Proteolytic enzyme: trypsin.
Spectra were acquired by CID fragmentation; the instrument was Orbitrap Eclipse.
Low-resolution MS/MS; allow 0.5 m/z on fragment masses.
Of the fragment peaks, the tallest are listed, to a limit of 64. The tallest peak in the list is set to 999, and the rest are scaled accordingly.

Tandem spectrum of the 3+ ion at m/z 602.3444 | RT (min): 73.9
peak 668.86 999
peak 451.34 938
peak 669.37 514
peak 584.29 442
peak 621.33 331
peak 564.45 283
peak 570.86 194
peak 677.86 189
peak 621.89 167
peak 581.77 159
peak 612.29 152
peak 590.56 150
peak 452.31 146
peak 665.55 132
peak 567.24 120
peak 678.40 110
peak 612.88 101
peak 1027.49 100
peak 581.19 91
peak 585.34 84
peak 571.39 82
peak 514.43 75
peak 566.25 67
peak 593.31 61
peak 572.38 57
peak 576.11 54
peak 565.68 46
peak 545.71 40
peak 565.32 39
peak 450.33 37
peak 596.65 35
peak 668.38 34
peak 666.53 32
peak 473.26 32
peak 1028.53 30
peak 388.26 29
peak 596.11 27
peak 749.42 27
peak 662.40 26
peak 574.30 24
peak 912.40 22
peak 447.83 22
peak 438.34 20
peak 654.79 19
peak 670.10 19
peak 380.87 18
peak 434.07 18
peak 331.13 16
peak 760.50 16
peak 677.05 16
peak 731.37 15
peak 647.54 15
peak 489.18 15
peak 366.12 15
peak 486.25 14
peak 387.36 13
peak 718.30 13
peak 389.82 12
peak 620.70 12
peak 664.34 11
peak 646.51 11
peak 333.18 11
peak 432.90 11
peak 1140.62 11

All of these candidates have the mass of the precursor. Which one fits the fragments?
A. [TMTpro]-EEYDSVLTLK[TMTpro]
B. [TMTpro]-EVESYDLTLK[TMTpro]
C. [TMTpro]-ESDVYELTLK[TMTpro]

Option: B; peptide: [TMTpro]-EVESYDLTLK[TMTpro].

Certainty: almost certain, 99%
Fragment matches:
  451.34 y1+
  452.31 y1+ 13C
  514.43 b6++
  564.45 y2+
  565.32 y2+ 13C
  570.86 b7++
  596.65 p-H2O+++
  612.29 b8-H2O++
  621.33 b8++
  662.40 b3+
  665.55 y3+
  666.53 y3+ 13C
  668.86 b9-H2O++
  749.42 b4+
  912.40 b5+
  1027.49 b6+
  1028.53 b6+ 13C